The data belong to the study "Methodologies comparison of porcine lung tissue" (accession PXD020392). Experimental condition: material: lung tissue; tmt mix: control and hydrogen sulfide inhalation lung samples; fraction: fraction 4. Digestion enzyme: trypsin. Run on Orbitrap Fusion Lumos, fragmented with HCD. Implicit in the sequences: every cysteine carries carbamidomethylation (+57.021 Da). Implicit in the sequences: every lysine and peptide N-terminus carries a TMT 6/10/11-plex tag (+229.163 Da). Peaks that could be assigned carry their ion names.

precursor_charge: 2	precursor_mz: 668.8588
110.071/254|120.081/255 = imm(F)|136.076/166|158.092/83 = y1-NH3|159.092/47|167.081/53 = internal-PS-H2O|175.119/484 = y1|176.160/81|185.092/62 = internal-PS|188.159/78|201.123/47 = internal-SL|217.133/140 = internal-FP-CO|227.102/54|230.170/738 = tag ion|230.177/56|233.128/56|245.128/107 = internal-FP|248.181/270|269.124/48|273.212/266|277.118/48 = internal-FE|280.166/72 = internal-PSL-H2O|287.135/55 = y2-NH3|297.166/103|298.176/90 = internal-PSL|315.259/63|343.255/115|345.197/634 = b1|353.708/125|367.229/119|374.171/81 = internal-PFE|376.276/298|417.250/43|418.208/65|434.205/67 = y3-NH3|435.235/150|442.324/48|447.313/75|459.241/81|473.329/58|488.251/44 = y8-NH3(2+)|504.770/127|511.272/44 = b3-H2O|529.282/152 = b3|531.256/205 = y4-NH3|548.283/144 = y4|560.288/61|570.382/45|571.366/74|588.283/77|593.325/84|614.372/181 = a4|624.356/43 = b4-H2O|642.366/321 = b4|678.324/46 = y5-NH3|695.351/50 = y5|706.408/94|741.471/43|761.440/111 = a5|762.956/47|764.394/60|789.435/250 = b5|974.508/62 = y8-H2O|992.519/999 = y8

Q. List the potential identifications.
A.
- DPSLFPFER (0.99)

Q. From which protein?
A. Large ribosomal subunit protein mL40 (MRPL40, A0A4X1UTT8), residues 165 to 173.

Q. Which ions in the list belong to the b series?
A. b1, b3, b4 and b5.